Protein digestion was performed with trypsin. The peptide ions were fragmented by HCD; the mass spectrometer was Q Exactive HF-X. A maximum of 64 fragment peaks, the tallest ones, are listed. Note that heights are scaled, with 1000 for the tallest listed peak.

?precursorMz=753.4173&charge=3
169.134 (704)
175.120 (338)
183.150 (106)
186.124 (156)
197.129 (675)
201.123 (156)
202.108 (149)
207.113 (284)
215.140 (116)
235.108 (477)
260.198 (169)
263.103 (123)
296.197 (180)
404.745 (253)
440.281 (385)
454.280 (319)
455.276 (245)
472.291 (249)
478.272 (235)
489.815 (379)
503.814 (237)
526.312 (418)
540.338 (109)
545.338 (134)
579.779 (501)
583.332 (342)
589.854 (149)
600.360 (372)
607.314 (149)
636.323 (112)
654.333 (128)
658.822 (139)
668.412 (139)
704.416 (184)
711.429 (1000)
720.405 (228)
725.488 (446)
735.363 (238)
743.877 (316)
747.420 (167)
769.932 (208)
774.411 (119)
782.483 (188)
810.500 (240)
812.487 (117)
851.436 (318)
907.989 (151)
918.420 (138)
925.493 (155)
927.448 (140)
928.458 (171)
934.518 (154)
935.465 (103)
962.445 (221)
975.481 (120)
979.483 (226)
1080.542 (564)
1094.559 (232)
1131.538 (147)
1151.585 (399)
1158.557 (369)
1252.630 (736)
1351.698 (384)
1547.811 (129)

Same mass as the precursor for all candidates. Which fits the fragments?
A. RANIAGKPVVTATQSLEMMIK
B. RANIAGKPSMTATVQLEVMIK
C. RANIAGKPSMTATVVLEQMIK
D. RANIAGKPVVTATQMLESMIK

Choose D, RANIAGKPVVTATQMLESMIK.

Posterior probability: 99%
Matched peaks: PV-CO internal = 169.134; GK internal = 186.124; PV internal = 197.129; VT internal = 201.123; y(2) = 260.198; PVV internal = 296.197; b(8)^2 = 404.745; b(9)^2 = 454.280; b(4) = 455.276; y(4) = 478.272; b(10)^2 = 503.814; b(5) = 526.312; b(11)-H2O^2 = 545.338; b(6) = 583.332; b(12)^2 = 589.854; y(5) = 607.314; b(14)^2 = 704.416; b(7) = 711.429; y(6) = 720.405; parent-H2O^3 = 747.420; b(15)^2 = 769.932; y(14)^2 = 774.411; y(7) = 851.436; b(18)-H2O^2 = 925.493; b(18)^2 = 934.518; y(8) = 979.483; y(9) = 1080.542; y(10) = 1151.585; y(11) = 1252.630; y(12) = 1351.698; y(14) = 1547.811